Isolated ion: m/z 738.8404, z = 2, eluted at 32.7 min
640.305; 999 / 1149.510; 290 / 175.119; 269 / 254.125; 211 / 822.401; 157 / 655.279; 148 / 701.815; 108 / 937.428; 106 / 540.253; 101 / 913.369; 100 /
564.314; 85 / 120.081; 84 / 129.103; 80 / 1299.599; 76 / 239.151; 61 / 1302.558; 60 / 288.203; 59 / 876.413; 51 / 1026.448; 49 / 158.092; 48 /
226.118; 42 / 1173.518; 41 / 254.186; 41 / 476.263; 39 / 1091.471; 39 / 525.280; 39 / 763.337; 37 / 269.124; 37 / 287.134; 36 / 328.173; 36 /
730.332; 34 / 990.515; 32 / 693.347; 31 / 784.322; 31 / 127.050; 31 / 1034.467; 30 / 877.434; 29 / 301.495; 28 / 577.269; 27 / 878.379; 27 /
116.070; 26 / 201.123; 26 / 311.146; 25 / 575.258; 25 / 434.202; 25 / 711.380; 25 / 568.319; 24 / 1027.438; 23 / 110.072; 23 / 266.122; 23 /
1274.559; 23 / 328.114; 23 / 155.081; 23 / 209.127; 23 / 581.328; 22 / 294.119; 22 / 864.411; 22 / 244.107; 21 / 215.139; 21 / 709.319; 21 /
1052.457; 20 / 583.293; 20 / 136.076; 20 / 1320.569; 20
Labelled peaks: 1149.510 y9 | 175.119 y1 | 822.401 y6 | 655.279 b5 | 937.428 y7 | 540.253 b4 | 913.369 b7 | 564.314 y4 | 120.081 imm(F) | 1302.558 b10 | 1026.448 b8 | 158.092 y1-NH3 | 1173.518 b9 | 287.134 y2-NH3 | 328.173 b2 | 730.332 parent-NH3++ | 784.322 b6 | 311.146 b2-NH3 | 575.258 y9++ | 434.202 y3-NH3 | 1274.559 a10 | 328.114 internal-PDD | 1052.457 y8
Suggested sequence: (cam)-NRPDDEELFER
Confidence: more likely than not, 65%
Could also be: another sequence or form - less likely, 35%
Precursor neutral mass: 1475.666 Da

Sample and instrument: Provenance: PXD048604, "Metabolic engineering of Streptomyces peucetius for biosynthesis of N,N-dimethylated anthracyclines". Taxonomy: Streptomyces peucetius subsp. caesius. Biomass lysed in SDS buffer, chloroform-methanol precipitation, RapiGest, DTT/iodoacetamide, trypsin digestion, StageTip C18 desalting; nanoLC (HSS T3 C18) on Q Exactive HF, positive DDA, MaxQuant LFQ. The protease here was trypsin. Mass spectrometer Q Exactive HF, fragmentation HCD.